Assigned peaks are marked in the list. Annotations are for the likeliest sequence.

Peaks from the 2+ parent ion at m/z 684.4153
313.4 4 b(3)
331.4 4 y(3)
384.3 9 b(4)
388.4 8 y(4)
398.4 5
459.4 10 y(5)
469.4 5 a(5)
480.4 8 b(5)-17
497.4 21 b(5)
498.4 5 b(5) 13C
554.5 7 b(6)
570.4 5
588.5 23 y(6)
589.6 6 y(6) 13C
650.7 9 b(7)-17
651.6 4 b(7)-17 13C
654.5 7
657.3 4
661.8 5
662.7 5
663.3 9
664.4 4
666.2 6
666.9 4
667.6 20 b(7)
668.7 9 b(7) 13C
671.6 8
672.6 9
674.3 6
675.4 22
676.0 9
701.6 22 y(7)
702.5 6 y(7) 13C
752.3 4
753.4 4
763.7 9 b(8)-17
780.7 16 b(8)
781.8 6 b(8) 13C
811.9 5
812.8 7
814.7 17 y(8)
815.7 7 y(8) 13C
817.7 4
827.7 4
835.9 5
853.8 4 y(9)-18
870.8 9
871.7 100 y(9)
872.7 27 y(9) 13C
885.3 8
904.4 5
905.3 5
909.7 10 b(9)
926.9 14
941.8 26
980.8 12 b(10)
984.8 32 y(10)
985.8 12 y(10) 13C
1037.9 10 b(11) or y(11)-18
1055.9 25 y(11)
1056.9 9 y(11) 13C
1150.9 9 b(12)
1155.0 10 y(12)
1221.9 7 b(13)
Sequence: VNVAIGLLEAGLAK - almost certain, 99%
Formula: C62H110N16O18; Monoisotopic mass: 1366.8184 Da; Matched intensity: 71%; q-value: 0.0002; From protein: Ribonuclease (SELMODRAFT_114794, D8SE51); Location: 638-651; Observed mass: 1366.816 Da; Stretches of unproven order: V1-N2

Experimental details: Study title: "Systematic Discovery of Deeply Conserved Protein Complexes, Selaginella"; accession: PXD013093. Taxon: Selaginella moellendorffii. Recorded for this sample: run type: fraction series; material: green tissue; extract: native protein extract, size exclusion chromatography; fraction: SEC fraction 23. Proteolysis was carried out with trypsin. Spectra were acquired on Orbitrap Fusion Lumos. Fragments were measured at unit resolution, so match them within 0.5 m/z.